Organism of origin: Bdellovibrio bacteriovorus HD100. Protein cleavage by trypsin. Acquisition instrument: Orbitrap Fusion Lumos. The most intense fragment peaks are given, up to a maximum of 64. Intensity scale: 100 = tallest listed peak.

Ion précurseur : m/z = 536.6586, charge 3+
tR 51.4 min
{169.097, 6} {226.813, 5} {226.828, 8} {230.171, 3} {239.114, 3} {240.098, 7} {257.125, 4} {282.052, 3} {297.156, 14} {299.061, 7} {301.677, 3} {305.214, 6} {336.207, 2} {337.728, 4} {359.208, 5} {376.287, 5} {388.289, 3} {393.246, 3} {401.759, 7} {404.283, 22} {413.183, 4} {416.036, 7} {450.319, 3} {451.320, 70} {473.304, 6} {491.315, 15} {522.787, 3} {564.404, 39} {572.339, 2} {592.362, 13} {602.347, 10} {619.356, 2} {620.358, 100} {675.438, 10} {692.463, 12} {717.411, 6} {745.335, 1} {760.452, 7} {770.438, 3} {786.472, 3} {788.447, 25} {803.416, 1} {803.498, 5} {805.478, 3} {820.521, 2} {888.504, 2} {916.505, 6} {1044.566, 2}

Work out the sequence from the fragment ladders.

Precursor m/z = 536.6586, charge = 3+, neutral mass = 1606.954 Da.

y-ion series, C-terminus onward, starting at 19.018 (water plus a proton):
y1 451.320: +432.302 = K(+304.21)
y2 564.404: +113.084 = L/I
y3 692.463: +128.059 = Q
y4 820.521: +128.058 = Q
Spacing between the final y ion and MH+: 787.44 = unidentified residues

Start at 1.007 (a proton) and follow the b series from the N-terminus:
b1 404.283: +403.276 = V with the terminal +304.21
b2 491.315: +87.032 = S
b3 620.358: +129.043 = E
b4 717.411: +97.053 = P
b5 788.447: +71.036 = A
b6 916.505: +128.058 = Q
b7 1044.566: +128.061 = Q
Beyond the last b ion, up to the whole peptide (MH+, less water): 545.38 = perhaps K(+304.21) + L/I (order unknown)

The matching peptide is (tmtpro)-VSEPAQQLK(tmtpro); 1606.954 Da is its calculated mass. The masses do not tell L from I, so that choice is not read from the ladders.

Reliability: secure
Annotated peaks:
- y_1+, 451.320
- y_2+, 564.404
- y_3+, 692.463
- y_4+, 820.521
- b_1+, 404.283
- b_2+, 491.315
- b_3+, 620.358
- b_4+, 717.411
- b_5+, 788.447
- b_6+, 916.505
- b_7+, 1044.566
- y_3-NH3+, 675.438
- y_4-NH3+, 803.498
- b_2-H2O+, 473.304
- b_3-H2O+, 602.347
- b_5-H2O+, 770.438
- a_1+, 376.287
- a_3+, 592.362
- a_5+, 760.452
- internal PA, 169.097
- internal QQ, 257.125
- internal PAQ, 297.156
- tag ion, 305.214